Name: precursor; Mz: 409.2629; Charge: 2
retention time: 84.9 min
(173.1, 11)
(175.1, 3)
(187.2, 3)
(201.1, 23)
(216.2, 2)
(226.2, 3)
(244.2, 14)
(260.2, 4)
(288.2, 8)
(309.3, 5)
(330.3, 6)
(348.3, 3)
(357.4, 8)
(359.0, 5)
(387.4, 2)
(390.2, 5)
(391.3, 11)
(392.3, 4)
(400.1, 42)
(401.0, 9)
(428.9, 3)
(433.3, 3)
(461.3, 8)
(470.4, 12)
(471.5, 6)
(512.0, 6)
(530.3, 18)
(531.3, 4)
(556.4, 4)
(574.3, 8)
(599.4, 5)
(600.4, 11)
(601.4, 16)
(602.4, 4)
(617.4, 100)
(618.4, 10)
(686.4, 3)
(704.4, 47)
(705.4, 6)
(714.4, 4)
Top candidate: ISFLIPK, probability 50%; or LSFLLPK, probability 50%
I/L variants: identical fragment masses.
Annotated peaks for the first candidate:
173.1 → a(2)
201.1 → b(2)
226.2 → y(2)-H2O
244.2 → y(2)
309.3 → y(5) 2+
330.3 → b(3)-H2O
348.3 → b(3)
357.4 → y(3)
400.1 → precursor-H2O 2+
433.3 → a(4)
461.3 → b(4)
470.4 → y(4)
556.4 → b(5)-H2O
574.3 → b(5)
599.4 → y(5)-H2O
600.4 → y(5)-NH3
617.4 → y(5)
618.4 → y(5) isotope
686.4 → y(6)-H2O
704.4 → y(6)
705.4 → y(6) isotope

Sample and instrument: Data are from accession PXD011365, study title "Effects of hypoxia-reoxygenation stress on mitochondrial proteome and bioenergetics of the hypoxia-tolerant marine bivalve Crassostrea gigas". Source organism: Magallana gigas. Sample conditions: material: gill mitochondria; extract: phosphoprotein-enriched mitochondrial proteins. Digest: trypsin. Fragment ions were generated by CID. Expect fragment mass errors of up to 0.5 m/z.